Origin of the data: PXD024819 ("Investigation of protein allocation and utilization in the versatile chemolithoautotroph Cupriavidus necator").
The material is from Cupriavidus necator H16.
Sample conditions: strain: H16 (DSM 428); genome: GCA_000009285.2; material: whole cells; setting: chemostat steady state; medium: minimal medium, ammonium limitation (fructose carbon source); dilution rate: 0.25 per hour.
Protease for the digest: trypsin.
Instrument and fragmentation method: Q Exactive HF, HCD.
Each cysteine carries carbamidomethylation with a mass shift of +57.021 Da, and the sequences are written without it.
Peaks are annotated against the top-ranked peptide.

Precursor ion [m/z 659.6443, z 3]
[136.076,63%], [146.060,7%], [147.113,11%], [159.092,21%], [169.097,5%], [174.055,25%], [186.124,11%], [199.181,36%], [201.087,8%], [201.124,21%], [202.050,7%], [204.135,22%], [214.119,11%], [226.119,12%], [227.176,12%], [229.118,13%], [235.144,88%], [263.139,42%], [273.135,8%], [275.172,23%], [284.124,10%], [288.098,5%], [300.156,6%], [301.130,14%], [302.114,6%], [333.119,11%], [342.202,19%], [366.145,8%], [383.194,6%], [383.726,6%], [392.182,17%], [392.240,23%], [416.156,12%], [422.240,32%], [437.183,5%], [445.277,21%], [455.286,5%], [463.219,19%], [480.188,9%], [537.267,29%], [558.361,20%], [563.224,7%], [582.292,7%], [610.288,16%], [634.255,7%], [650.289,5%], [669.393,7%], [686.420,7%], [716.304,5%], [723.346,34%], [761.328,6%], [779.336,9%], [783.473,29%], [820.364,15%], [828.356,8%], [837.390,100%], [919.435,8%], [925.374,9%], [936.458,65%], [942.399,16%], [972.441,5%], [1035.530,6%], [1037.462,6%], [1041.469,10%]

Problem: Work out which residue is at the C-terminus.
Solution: K (lysine).

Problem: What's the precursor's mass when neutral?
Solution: The value is 1975.911 Da, the product of (m/z − 1.00728) and 3.

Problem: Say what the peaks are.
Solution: 136.076 [immonium Y], 147.113 [y1+], 159.092 [immonium W], 186.124 [y2-H2O+], 201.087 [int(EA)], 201.124 [int(VE-CO)], 204.135 [y2+], 214.119 [int(NV)], 229.118 [int(VE)], 235.144 [a2+], 263.139 [b2+], 273.135 [int(NW-CO)], 275.172 [y3+], 300.156 [int(VEA)], 301.130 [int(NW)], 302.114 [int(WD)], 333.119 [int(W(diox)N)], 366.145 [int(FW(diox))], 392.182 [b3+], 416.156 [int(NWD)], 422.240 [y4+], 437.183 [int(AFW(diox))], 463.219 [b4+], 480.188 [int(FW(diox)N)], 537.267 [y5+], 563.224 [int(NWDF)], 582.292 [a5+], 610.288 [b5+], 723.346 [y6+], 820.364 [y7-NH3+], 828.356 [b6+], 837.390 [y7+], 919.435 [y8-NH3+], 925.374 [b7-NH3+], 936.458 [y8+], 942.399 [b7+], 1035.530 [y9+], 1041.469 [b8+]

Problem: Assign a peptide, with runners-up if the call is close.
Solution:
  YVEAFW(diox)NVVNWDFAGK | good, 90%

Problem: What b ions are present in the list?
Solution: b2, b3, b4, b5, b6, b7 and b8.

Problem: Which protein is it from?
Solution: Superoxide dismutase (sodA, Q0KE13), residues 174 to 189.

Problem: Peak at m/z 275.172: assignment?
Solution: Peak m/z 275.172 -> y3+: the last 3 residues (AGK), charge 1+.

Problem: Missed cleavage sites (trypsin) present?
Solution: None were missed.